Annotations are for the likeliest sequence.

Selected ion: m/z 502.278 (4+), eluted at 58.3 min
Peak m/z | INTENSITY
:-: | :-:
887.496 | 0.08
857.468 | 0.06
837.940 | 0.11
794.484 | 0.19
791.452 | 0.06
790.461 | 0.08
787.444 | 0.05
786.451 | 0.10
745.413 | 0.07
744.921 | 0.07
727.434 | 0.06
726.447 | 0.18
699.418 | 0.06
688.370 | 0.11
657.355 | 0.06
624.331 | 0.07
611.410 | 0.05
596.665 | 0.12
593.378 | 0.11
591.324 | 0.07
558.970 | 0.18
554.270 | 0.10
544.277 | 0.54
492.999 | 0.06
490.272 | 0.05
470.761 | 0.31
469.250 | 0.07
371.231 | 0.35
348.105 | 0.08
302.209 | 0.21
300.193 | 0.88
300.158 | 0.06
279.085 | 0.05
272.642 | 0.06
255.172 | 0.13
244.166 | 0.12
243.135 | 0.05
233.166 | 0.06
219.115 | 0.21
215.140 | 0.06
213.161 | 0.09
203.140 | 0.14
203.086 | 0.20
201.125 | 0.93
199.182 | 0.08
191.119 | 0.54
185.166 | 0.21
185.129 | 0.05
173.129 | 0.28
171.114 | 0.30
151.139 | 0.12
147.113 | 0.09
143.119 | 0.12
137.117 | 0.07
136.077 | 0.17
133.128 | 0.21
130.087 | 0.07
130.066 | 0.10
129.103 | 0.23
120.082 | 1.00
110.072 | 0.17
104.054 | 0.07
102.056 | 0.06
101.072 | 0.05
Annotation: 101.072 is imm Q; 102.056 is imm E; 104.054 is imm M; 120.082 is imm F; 129.103 is y1-H2O; 130.087 is y1-NH3; 147.113 is y1; 191.119 is a2; 219.115 is b2; 244.166 is y2; 300.158 is int(LGE); 371.231 is int(ELK); 558.970 is y15+++; 596.665 is y16+++; 624.331 is y11++; 688.370 is y12++; 699.418 is y6; 744.921 is y13++; 786.451 is y7; 837.940 is y15++; 887.496 is y8
Best match: AFLGELKTQMTSAVREPK, 99%
Molecular formula: C88H148N24O27S | Calculated monoisotopic mass: 2005.0666 Da | Protein match: DNA-dependent protein kinase catalytic subunit (PRKDC, P78527) | Organism: Homo sapiens | Stretches of unproven order: A1-F2, G4-E5, T8-M10, A13-E16

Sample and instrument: The sample was prepared from Homo sapiens. Cleaved with trypsin. The method of fragmentation was HCD.